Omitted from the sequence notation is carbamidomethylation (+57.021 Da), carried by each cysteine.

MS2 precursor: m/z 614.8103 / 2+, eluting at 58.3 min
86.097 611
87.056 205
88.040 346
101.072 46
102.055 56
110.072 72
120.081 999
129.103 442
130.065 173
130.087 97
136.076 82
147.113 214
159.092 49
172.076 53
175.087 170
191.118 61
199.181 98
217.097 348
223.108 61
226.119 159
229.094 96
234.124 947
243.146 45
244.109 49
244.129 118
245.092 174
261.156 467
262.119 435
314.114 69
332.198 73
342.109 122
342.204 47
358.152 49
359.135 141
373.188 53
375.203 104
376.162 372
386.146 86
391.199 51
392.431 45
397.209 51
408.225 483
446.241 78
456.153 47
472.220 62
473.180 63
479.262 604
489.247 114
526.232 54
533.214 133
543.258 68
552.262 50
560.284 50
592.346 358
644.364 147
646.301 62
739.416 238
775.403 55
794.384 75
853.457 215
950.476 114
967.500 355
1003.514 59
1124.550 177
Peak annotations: 147.113 (y1) | 261.156 (y2) | 408.225 (y3) | 479.262 (y4) | 592.346 (y5) | 739.416 (y6) | 853.457 (y7) | 967.500 (y8) | 262.119 (b2) | 376.162 (b3) | 129.103 (y1-H2O) | 130.087 (y1-NH3) | 243.146 (y2-H2O) | 244.129 (y2-NH3) | 391.199 (y3-NH3) | 950.476 (y8-NH3) | 244.109 (b2-H2O) | 245.092 (b2-NH3) | 358.152 (b3-H2O) | 359.135 (b3-NH3) | 473.180 (b4-NH3) | 87.056 (a1) | 234.124 (a2) | 229.094 (internal NN) | 332.198 (internal FLA) | 375.203 (internal NFL) | 446.241 (internal NFLA) | 489.247 (internal NNFL) | 86.097 (imm L/I) | 120.081 (imm F)
Rank 1: NFNNFLAFNK
Conf.: 99%
Modified residues: none; Molecular formula: C58H81N15O15; Calculated mass: 1227.6037 Da; Mass error: +1.9 ppm; Bonds covered: 8 of 9; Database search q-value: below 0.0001

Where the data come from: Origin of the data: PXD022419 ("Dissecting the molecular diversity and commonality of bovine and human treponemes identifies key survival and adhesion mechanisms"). Sample details: organism: Treponema phagedenis; material: cell pellet. Digested with trypsin. Recorded on Q Exactive.